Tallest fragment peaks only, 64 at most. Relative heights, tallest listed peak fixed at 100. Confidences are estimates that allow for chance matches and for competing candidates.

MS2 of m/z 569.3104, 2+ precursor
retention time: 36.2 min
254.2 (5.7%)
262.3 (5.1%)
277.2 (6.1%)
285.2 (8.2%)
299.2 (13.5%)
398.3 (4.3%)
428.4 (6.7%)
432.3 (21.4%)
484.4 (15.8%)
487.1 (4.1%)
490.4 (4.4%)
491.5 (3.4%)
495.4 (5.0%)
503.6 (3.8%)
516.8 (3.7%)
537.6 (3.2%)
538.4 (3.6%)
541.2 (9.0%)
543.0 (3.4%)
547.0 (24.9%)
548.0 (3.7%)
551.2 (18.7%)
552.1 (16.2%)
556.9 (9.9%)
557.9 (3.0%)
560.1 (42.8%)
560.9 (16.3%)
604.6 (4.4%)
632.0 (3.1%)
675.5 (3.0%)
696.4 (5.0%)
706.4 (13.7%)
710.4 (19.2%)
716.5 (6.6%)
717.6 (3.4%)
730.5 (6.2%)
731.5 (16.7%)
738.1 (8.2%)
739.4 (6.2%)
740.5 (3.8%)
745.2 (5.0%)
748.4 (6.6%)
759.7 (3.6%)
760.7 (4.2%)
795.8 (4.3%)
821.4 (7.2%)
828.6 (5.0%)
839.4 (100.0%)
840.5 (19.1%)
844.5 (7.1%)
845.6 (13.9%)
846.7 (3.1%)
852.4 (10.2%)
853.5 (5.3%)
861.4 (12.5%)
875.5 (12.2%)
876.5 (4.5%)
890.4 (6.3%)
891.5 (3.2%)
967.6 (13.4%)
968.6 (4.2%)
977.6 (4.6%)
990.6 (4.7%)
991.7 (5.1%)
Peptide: [Carbamidomethyl]-IKEYDALTK
Reliability: 0.80
Fragment ions: 839.4 y7 | 560.1 parent-H2O++ | 432.3 y4 | 710.4 y6 | 840.5 y7 13C | 484.4 y8++ | 706.4 b5 | 299.2 b2 | 967.6 y8 | 821.4 y7-H2O | 428.4 b3 | 890.4 b7 | 991.7 b8 | 968.6 y8 13C | 891.5 b7 13C

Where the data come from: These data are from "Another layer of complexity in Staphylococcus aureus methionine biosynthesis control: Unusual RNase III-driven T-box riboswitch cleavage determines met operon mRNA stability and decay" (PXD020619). The sample comes from Staphylococcus aureus subsp. aureus str. Newman. Proteolysis was carried out with trypsin. Fragmentation used: CID. MS2 resolution: low (0.5 m/z tolerance).